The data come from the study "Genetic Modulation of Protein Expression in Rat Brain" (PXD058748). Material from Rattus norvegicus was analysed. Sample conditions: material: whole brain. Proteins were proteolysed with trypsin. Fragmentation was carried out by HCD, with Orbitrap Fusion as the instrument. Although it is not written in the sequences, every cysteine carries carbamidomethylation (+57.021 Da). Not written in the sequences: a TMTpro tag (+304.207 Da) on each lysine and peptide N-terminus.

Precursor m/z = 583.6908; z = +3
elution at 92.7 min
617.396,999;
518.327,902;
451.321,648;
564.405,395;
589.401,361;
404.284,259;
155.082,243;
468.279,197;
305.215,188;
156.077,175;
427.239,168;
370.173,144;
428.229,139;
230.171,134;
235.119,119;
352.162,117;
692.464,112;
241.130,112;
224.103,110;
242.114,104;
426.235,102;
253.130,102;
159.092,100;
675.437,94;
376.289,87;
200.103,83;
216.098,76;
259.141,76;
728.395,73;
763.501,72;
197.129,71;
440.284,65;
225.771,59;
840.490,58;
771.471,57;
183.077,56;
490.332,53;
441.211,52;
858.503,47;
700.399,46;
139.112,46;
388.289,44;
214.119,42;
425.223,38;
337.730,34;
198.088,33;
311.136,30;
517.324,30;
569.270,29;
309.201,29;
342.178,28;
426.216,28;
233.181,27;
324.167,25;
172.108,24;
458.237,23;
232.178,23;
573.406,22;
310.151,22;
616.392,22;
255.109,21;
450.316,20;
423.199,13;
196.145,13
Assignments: {"internal PG": 155.082, "internal QA-28": 172.108, "internal VP": 197.129, "internal SQ-18": 198.088, "internal QA": 200.103, "internal NV": 214.119, "internal SQ": 216.098, "internal PGS-18": 224.103, "internal PGS": 242.114, "cleaved tag": 305.215, "internal PGSQ": 370.173, "a1": 376.289, "b1": 404.284, "internal PGSQA": 441.211, "y1": 451.321, "a2": 490.332, "b2": 518.327, "y2": 564.405, "internal PGSQAQ": 569.270, "a3": 589.401, "b3": 617.396, "y3-17": 675.437, "y3": 692.464, "y4": 763.501, "b5": 771.471, "b6-18": 840.490, "b6": 858.503}
Sequence: VNVPGSQAQLK (confident)
Calculated monoisotopic mass: 1748.0442 Da; Residues whose order the peaks leave open: P4-G5